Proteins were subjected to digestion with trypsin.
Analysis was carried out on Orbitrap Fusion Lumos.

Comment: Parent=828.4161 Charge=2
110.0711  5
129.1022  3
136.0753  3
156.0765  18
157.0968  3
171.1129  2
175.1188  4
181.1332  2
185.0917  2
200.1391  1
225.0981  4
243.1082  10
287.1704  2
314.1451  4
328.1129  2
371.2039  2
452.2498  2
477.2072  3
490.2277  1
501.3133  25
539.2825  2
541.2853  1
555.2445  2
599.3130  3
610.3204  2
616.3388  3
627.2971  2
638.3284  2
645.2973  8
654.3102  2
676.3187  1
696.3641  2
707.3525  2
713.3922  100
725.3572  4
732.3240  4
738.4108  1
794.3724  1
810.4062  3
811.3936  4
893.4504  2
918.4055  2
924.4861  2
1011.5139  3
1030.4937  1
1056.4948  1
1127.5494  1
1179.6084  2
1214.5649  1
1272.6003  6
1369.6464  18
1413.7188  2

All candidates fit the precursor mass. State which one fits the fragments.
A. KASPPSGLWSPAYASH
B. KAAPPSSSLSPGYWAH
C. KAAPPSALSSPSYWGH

A fits best.

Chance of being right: 99%
Fragment assignments: y1+ (156.0765), y2+ (243.1082), y3+ (314.1451), y4+ (477.2072), y6+ (645.2973), y7+ (732.3240), y8+ (918.4055), y12+ (1272.6003), y13+ (1369.6464), b2+ (200.1391), b3+ (287.1704), b8+ (738.4108), b9+ (924.4861), b10+ (1011.5139), b12+ (1179.6084), b14+ (1413.7188), b14++ (707.3525), y2-H2O+ (225.0981), y13-H2O++ (676.3187), int(PPSGL) (452.2498), int(PAYAS) (490.2277), int(PPSGLW) (638.3284), immonium H (110.0711), immonium Y (136.0753)